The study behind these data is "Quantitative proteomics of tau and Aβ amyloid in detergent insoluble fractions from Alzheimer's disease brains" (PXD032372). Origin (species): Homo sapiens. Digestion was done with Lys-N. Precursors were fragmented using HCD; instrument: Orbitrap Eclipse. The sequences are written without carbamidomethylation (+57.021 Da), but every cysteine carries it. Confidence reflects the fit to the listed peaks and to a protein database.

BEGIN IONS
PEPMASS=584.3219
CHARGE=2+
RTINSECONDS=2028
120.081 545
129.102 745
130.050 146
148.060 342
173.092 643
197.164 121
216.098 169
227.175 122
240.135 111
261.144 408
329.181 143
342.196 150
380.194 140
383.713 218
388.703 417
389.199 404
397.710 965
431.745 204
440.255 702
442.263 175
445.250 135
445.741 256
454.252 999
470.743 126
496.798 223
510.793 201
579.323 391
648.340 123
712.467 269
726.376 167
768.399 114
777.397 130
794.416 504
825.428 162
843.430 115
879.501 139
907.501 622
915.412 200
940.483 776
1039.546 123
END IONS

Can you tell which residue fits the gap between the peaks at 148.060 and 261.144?
Between the peaks lies a gap of 113.084, matching leucine or isoleucine (L/I), for which the residue mass is 113.084.

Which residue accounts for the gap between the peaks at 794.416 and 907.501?
The spacing of 113.085 matches leucine or isoleucine (L/I), whose residue mass is 113.084.

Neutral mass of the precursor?
1166.629 Da, which is the difference m/z − 1.00728 multiplied by 2.

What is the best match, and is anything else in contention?
1) KEAIHSQLLE (prob. 0.99)

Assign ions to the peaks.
{"454.252": "b8++", "397.710": "b7++", "907.501": "b8", "794.416": "b7", "388.703": "b7-H2O++", "261.144": "y2", "389.199": "b7-NH3++", "579.323": "b5", "148.060": "y1", "445.741": "b8-NH3++", "510.793": "b9++", "442.263": "b4", "216.098": "internal SQ", "726.376": "y6", "130.050": "y1-H2O", "329.181": "b3", "879.501": "a8", "445.250": "b8-H2O++", "648.340": "b6-H2O", "1039.546": "y9", "227.175": "internal LL", "240.135": "b2-H2O"}

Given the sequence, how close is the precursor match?
By calculation the m/z is 584.3220, which means an error of -0.2 ppm.

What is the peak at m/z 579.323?
Peak m/z 579.323 -> b5: the first 5 residues (KEAIH), charge 1+.

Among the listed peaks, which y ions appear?
y1, y2, y6 and y9.

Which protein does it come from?
Prefoldin subunit 1 (PFDN1, O60925), residues 73 to 82.